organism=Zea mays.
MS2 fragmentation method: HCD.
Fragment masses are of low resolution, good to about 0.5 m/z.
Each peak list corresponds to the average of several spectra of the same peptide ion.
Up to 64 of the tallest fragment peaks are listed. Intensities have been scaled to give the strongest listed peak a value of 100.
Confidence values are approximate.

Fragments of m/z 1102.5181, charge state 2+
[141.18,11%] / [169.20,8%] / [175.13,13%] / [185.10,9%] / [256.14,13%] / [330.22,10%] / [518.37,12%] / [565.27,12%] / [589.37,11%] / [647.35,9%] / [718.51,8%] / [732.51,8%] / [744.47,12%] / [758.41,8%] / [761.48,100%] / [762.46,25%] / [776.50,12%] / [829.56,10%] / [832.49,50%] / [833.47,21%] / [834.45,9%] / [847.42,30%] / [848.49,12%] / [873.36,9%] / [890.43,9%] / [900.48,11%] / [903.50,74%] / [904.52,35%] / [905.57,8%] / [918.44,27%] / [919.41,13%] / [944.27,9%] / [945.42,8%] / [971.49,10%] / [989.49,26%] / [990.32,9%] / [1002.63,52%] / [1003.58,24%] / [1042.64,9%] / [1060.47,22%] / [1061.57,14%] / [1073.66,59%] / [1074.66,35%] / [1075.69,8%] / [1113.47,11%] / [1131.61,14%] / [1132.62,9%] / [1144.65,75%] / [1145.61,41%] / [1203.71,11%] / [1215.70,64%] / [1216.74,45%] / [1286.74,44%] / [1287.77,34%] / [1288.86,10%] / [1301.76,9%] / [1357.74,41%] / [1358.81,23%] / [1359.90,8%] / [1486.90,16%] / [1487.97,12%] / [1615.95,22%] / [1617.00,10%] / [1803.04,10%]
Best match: APSFGEEEAAAAAVAAPVC(cam)TER
Probability correct: 0.99
PTMs: carbamidomethylation on C19; Chemical formula: C93H146N26O34S; Intensity explained: 88%; Backbone bonds with an ion: 15 of 21; Residues whose order the peaks leave open: A1-P2, F4-E6, P17-V18, C19-E21
Fragment annotation:
a2: 141.18
b2: 169.20
y1: 175.13
b3: 256.14
y4: 565.27
b6: 589.37
y5-NH3: 647.35
b7: 718.51
y6: 761.48
y6 iso1: 762.46
b8-H2O: 829.56
y7: 832.49
y7 iso1: 833.47
b8: 847.42
b8 iso1: 848.49
a9: 890.43
b9-H2O: 900.48
y8: 903.50
y8 iso1: 904.52
b9: 918.44
b9 iso1: 919.41
b10-H2O: 971.49
b10: 989.49
b10 iso1: 990.32
y9: 1002.63
y9 iso1: 1003.58
b11: 1060.47
b11 iso1: 1061.57
y10: 1073.66
y10 iso1: 1074.66
b12-H2O: 1113.47
b12: 1131.61
b12 iso1: 1132.62
y11: 1144.65
y11 iso1: 1145.61
y12: 1215.70
y12 iso1: 1216.74
y13: 1286.74
y13 iso1: 1287.77
b14: 1301.76
y14: 1357.74
y14 iso1: 1358.81
y15: 1486.90
y15 iso1: 1487.97
y16: 1615.95
y16 iso1: 1617.00